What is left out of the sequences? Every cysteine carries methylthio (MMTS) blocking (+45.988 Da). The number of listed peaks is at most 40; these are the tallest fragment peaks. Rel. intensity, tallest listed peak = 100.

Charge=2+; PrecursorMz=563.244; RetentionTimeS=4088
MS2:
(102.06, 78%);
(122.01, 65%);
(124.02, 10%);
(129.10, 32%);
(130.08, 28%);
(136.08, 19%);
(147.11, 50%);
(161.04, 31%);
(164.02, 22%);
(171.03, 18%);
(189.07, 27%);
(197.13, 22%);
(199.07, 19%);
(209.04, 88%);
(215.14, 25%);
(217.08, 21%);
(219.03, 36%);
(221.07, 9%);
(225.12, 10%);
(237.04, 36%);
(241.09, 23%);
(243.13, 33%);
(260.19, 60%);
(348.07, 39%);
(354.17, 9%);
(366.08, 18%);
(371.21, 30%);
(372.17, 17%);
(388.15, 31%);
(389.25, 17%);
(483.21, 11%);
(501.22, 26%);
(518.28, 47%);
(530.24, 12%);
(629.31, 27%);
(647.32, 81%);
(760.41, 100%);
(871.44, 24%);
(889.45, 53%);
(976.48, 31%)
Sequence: CSELEEELK
ID confidence: almost certain, 99%
Close rivals: none close
PTMs: only the fixed ones; Cleavages seen: 6 of 8; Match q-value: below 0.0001
Fragment matches: 102.06 = immonium E, 122.01 = a1, 147.11 = y1, 199.07 = int(SE-H2O), 209.04 = a2, 215.14 = int(EL-CO), 217.08 = int(SE), 219.03 = b2-H2O, 225.12 = int(EL-H2O), 237.04 = b2, 243.13 = int(EL), 348.07 = b3-H2O, 366.08 = b3, 501.22 = int(ELEE), 518.28 = y4, 629.31 = y5-H2O, 647.32 = y5, 760.41 = y6, 871.44 = y7-H2O, 889.45 = y7, 976.48 = y8

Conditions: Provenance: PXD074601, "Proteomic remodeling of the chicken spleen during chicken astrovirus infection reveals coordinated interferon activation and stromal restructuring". The material is from Gallus gallus. Experimental condition: strain: specific-pathogen-free White Leghorn; material: spleen; time: 4 days post-infection. The digest was prepared with trypsin. Analysis was carried out on Q Exactive.